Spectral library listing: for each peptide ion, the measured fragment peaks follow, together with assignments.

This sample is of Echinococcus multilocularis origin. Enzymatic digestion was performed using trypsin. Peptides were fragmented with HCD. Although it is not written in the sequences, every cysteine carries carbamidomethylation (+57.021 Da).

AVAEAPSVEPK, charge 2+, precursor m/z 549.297
	84.045;14 [imm(E-H2O)]
	84.081;23 [imm(K-NH3)]
	86.092;4
	86.097;36
	87.201;3
	101.071;6
	102.055;7 [imm(E)]
	104.053;3
	110.072;24
	115.087;10
	116.070;3
	120.081;9
	129.102;54 [y1-H2O]
	130.086;10 [y1-NH3]
	136.076;28
	141.102;4
	143.082;3
	143.105;4
	143.118;100 [a2]
	147.113;24 [y1]
	155.081;4
	155.118;5
	157.109;4
	158.092;3
	159.113;4
	167.081;3
	169.097;4
	171.113;62 [b2]
	173.092;13
	173.129;6
	175.120;18
	182.129;8
	183.113;13
	185.092;6
	187.108;3
	187.145;3
	197.128;6
	200.139;17
	201.087;30
	201.123;6
	207.113;4
	213.089;3
	216.417;24
	218.150;3
	223.155;4
	226.118;8
	226.154;13 [y2-H2O]
	228.133;4
	229.118;3
	242.149;19 [b3]
	244.091;3
	244.165;45 [y2]
	266.150;6 [PSV-H2O internal]
	272.123;13 [AEA internal]
	284.161;5 [PSV internal]
	289.188;3
	296.153;10
	298.139;3 [EAP internal]
	300.156;4 [VAE internal]
	302.654;12
	328.684;12 [y6(2+)]
	333.682;3
	341.218;11
	352.162;6
	355.198;18 [y3-H2O]
	371.192;4 [b4]
	385.208;5
	395.193;4
	413.205;21 [PSVE internal]
	417.226;4
	434.220;5
	448.216;3
	458.740;4
	466.234;3
	472.277;4 [y4]
	472.737;15
	484.237;10
	500.274;3
	508.276;6
	539.272;4
	541.275;7
	551.278;4
	555.280;3
	559.308;6 [y5]
	566.369;3
	595.306;4
	619.314;5
	622.316;5
	656.359;42 [y6]
	684.325;4
	685.307;5
	686.322;8
	727.402;17 [y7]
	728.396;7
	800.386;3
	806.448;3
	808.415;7
	856.431;8 [y8]
	872.407;4
	927.477;17 [y9]
Est. probability: 99%

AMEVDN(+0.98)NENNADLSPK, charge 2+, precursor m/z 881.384
	127.087;70
	129.103;20 [y1-H2O]
	130.086;7 [y1-NH3]
	136.076;4
	138.055;5
	145.872;3
	147.113;22 [y1]
	155.082;4
	169.097;4
	175.090;97 [a2]
	175.118;6
	183.113;16 [LS-H2O internal]
	185.092;5 [SP internal]
	201.123;19 [LS internal]
	203.068;3
	203.085;100 [b2]
	211.108;9 [EV-H2O internal]
	226.155;9 [y2-H2O]
	229.118;9 [EV internal]
	230.077;5 [N(+0.98)N internal]
	231.062;4 [DN(+0.98) internal]
	242.149;4
	244.091;5 [NE internal]
	244.165;81 [y2]
	261.090;21 [ME internal]
	302.620;7
	302.663;17
	304.130;4 [a3]
	313.185;4 [y3-H2O]
	326.134;11 [EVD-H2O internal]
	331.197;55 [y3]
	332.128;79 [b3]
	344.144;7 [EVD internal]
	360.158;6 [MEV internal]
	408.621;3
	426.269;5 [y4-H2O]
	431.197;4 [b4]
	441.589;4
	444.281;23 [y4]
	445.279;4
	536.288;3
	558.286;5
	559.307;28 [y5]
	616.252;4
	627.493;4
	630.344;18 [y6]
	702.233;4
	744.391;18 [y7]
	745.404;3
	756.246;4
	773.277;5
	806.238;4
	858.427;20 [y8]
	859.413;13
	896.491;7
	932.176;4
	969.470;4 [y9-H2O]
	981.460;4
	987.468;11 [y9]
	988.453;12
	1085.481;5
	1101.506;13 [y10]
	1216.546;25 [y11]
	1255.328;4
	1313.547;6 [y12-H2O]
	1331.566;33 [y12]
	1430.624;11 [y13]
	1559.666;5 [y14]
Est. probability: 90%